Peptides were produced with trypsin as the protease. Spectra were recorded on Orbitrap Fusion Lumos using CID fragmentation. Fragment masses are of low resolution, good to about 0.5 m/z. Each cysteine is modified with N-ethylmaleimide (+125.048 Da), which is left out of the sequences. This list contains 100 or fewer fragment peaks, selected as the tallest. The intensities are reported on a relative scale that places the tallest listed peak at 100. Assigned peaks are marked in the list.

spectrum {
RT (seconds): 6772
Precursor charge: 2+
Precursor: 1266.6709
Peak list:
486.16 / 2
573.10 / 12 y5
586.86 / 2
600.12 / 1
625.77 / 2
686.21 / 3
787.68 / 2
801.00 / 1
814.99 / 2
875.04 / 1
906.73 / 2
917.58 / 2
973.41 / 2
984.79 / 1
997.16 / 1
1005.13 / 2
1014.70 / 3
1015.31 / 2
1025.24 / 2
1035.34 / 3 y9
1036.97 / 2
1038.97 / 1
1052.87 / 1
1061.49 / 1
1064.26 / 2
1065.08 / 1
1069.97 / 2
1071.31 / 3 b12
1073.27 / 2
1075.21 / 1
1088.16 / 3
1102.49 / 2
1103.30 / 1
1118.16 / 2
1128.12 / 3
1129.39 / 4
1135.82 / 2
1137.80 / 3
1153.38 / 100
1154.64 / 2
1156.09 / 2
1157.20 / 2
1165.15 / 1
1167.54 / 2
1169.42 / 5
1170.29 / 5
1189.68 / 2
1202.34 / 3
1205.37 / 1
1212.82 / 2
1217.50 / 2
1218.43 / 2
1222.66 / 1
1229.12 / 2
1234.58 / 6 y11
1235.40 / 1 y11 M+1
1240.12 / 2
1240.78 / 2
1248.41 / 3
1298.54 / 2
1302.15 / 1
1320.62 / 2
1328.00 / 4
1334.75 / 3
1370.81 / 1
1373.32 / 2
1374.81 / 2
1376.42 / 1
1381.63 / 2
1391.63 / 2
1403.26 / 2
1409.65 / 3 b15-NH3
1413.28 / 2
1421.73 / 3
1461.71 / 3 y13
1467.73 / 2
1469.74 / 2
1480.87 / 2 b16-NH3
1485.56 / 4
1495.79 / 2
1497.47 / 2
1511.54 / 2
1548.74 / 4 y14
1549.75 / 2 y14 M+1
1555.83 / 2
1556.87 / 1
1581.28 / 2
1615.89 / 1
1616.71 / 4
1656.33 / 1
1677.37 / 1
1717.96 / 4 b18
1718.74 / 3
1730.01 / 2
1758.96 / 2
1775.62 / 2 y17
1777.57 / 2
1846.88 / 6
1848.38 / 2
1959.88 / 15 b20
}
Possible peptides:
1. LMVTAAVAGGISNIQAGYEIPELSK [fairly high]
Formula: C112H186N28O36S; Mass error: -1.3 ppm; Cleavages seen: 7 of 24; Measured neutral mass: 2531.327 Da